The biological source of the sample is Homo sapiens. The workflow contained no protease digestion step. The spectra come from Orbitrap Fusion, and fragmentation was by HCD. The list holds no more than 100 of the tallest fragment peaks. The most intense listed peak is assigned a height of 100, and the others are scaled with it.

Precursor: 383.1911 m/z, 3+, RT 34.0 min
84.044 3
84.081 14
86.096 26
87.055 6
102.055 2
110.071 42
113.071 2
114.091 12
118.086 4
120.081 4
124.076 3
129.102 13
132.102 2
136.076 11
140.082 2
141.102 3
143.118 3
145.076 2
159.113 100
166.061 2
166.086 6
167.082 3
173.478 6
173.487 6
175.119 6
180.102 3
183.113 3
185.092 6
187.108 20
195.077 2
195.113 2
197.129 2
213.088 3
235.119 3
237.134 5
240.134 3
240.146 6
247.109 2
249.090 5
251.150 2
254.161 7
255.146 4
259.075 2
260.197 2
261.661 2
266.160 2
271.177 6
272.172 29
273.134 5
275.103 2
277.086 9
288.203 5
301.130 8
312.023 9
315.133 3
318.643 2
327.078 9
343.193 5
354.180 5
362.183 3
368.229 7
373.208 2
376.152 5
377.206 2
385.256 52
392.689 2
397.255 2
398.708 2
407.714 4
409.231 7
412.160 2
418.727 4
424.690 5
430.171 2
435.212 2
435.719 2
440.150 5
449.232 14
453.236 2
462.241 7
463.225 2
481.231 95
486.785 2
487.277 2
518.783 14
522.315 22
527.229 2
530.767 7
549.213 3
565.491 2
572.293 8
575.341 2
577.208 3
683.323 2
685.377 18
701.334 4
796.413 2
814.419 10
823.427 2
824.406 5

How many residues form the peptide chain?
It contains 9 residues.

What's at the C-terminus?
That is leucine or isoleucine (L/I).

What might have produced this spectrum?
SVM[Oxidation]EYHPRI, very high

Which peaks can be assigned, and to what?
84.04: immonium E-H2O, 86.10: immonium L/I, 102.06: immonium E, 110.07: immonium H, 114.09: y1-H2O, 132.10: y1, 136.08: immonium Y, 159.11: a2, 187.11: b2, 235.12: int(HP), 247.11: int(VM[Oxidation]), 249.09: int(M[Oxidation]E-CO), 254.16: int(PR), 259.08: int(M[Oxidation]E-H2O), 261.66: y4^2+, 271.18: y2-NH3, 273.13: int(YH-CO), 277.09: int(M[Oxidation]E), 288.20: y2, 301.13: int(YH), 343.19: y5^2+, 354.18: y8^3+, 368.23: y3-NH3, 376.15: int(VM[Oxidation]E), 385.26: y3, 398.71: y6-H2O^2+, 407.71: y6^2+, 412.16: int(EYH-H2O), 430.17: int(EYH), 440.15: int(M[Oxidation]EY), 449.23: y7-CH4SO^2+, 481.23: y7^2+, 522.32: y4, 530.77: y8^2+, 577.21: int(M[Oxidation]EYH), 685.38: y5, 796.41: y6-H2O, 814.42: y6